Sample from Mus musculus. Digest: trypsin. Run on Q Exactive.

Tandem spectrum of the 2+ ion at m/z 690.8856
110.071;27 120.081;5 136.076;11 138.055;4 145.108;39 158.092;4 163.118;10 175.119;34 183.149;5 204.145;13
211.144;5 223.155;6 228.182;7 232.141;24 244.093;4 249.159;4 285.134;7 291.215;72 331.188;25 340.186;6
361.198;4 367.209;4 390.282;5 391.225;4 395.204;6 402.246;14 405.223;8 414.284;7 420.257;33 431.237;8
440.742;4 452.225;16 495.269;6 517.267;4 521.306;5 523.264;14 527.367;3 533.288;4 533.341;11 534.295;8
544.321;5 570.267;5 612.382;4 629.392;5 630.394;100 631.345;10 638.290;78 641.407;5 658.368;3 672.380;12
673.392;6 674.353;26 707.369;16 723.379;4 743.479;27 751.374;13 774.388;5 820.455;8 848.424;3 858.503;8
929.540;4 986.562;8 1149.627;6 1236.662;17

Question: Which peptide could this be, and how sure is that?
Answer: (itraq4)-SYGADLPLEK(itraq4) (99%)

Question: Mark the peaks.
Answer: 136.076 is imm(Y); 145.108 is cleaved tag; 183.149 is LP-CO internal; 204.145 is a1; 211.144 is LP internal; 232.141 is b1; 244.093 is GAD internal; 291.215 is y1; 340.186 is PLE internal; 367.209 is a2; 395.204 is b2; 402.246 is y2-H2O; 420.257 is y2; 452.225 is b3; 495.269 is a4; 523.264 is b4; 533.341 is y3; 612.382 is y4-H2O; 630.394 is y4; 638.290 is b5; 723.379 is a6; 743.479 is y5; 751.374 is b6; 848.424 is b7; 858.503 is y6; 929.540 is y7; 986.562 is y8; 1149.627 is y9

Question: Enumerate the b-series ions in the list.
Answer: b1, b2, b3, b4, b5, b6 and b7.

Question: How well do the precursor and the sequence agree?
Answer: Theoretical m/z 690.8843; mass error +1.9 ppm.

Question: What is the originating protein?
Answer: Peroxisomal acyl-coenzyme A oxidase 3 (Acox3, Q9EPL9), residues 64 to 73.

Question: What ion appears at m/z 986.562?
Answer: The peak at m/z 986.562 is assigned to y8, which represents the last 8 residues (GADLPLEK), charge 1+.